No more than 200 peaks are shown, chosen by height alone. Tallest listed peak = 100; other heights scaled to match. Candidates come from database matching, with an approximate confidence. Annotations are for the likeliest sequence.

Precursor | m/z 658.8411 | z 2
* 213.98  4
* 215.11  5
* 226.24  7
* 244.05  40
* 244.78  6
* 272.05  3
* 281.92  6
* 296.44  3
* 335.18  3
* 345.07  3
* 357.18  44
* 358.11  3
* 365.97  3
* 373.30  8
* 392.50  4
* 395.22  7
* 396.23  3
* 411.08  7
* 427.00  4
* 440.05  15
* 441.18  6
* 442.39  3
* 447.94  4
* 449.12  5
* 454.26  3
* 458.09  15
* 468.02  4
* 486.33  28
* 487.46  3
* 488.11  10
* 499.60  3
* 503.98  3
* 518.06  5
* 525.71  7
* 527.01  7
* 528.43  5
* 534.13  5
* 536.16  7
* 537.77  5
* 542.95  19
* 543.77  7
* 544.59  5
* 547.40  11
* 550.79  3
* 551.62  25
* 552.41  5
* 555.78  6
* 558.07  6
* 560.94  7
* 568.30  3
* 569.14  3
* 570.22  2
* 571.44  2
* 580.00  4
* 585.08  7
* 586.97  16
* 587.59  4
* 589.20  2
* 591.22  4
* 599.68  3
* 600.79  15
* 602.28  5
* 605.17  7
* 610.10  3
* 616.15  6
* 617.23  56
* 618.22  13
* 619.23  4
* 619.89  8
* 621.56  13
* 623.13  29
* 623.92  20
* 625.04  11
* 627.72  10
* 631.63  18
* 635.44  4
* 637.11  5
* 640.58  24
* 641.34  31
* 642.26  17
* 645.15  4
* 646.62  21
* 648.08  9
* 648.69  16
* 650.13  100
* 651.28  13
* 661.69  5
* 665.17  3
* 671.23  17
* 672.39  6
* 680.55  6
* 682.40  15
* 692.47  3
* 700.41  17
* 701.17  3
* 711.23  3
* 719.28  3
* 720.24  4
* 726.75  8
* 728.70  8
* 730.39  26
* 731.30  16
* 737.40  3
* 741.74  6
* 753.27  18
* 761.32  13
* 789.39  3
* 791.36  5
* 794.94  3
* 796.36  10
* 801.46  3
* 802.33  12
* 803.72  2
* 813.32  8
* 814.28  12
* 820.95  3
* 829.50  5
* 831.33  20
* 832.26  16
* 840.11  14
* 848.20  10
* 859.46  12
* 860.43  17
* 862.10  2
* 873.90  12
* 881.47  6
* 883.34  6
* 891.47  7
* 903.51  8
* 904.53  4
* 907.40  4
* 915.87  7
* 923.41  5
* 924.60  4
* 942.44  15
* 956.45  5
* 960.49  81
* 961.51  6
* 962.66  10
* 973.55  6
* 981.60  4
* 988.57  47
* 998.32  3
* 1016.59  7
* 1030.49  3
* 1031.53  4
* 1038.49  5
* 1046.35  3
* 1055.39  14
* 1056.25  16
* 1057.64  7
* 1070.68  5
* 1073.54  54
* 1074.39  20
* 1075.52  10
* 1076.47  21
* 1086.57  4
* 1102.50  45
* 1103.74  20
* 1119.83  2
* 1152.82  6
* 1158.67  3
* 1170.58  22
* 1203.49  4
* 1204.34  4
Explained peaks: y2 +PK at 244.05 | y3 +I at 357.18 | y4 +E at 486.33 | y5 +M at 617.23 | y6 +I at 730.39 | y7 +E at 859.46 | y8 +E at 988.57 | y9 +N at 1102.50 | y10 +T at 1203.49 | b2 +LT at 215.11 | b4 +NE at 458.09 | b6 +EI at 700.41 | b7 +M at 831.33 | b8 +E at 960.49 | b9 +I at 1073.54 | b10 +P at 1170.58 | b6-H2O at 682.40 | b7-H2O at 813.32 | b7-NH3 at 814.28 | b8-H2O at 942.44 | b9-H2O at 1055.39 | p-H2O++ at 650.13 | y3 isotope at 358.11 | y4 isotope at 487.46 | y5 isotope at 618.22 | b8 isotope at 961.51 | b9 isotope at 1074.39
Putative IDs:
  LTNEEIMEIPK, probability 99%
Elemental formula: C57H97N13O20S
Monoisotopic mass: 1315.6694 Da
Matched intensity: 41%
Bond coverage: 10 of 10
Stretches of unproven order: none

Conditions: Protease used: trypsin. The data were collected using CID fragmentation. Fragment tolerance: 0.5 m/z.